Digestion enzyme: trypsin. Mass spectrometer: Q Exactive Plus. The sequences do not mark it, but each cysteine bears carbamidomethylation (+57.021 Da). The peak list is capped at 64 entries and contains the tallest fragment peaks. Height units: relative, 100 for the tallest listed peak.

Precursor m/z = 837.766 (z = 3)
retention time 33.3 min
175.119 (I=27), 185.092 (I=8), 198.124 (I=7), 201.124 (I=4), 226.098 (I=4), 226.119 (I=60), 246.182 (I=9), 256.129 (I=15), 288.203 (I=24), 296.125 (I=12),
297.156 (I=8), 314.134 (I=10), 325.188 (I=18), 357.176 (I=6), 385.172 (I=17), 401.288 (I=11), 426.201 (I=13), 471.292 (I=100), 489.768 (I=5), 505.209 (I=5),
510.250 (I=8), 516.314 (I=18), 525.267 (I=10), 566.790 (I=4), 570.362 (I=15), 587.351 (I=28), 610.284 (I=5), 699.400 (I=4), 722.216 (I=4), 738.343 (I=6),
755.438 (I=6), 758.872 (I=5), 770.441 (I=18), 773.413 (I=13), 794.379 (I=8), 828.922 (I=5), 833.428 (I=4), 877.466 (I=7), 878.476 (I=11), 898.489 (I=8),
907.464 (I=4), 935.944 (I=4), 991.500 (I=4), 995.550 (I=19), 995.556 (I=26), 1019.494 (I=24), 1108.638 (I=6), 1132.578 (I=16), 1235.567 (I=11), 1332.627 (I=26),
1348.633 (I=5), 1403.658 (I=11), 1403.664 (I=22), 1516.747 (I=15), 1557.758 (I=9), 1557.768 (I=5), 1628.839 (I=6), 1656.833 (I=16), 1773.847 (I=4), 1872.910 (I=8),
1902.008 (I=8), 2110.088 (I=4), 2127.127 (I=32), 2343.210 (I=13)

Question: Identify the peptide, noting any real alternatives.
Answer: APSEPQPRPQEADLPQAEVPQVK
Conf.: confident, 98%

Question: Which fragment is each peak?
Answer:
246.18,y2
471.29,y4
570.36,y5
699.40,y6
770.44,y7
995.55,y9
1108.64,y10
1902.01,y17
2127.13,y19
2343.21,y21
256.13,b3
385.17,b4
610.28,b6
1403.66,b13
1516.75,b14
758.87,b14(2+)
489.77,y9-NH3(2+)
2110.09,y19-NH3
357.18,a4
296.13,int(PSE-H2O)
297.16,int(PQA)
314.13,int(PSE)
325.19,int(VPQ)
426.20,int(PQEA)
525.27,int(PQAEV)

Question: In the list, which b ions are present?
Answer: b3, b4, b6, b13 and b14.

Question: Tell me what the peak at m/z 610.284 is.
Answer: m/z 610.284 is b6: the first 6 residues (APSEPQ), charge 1+.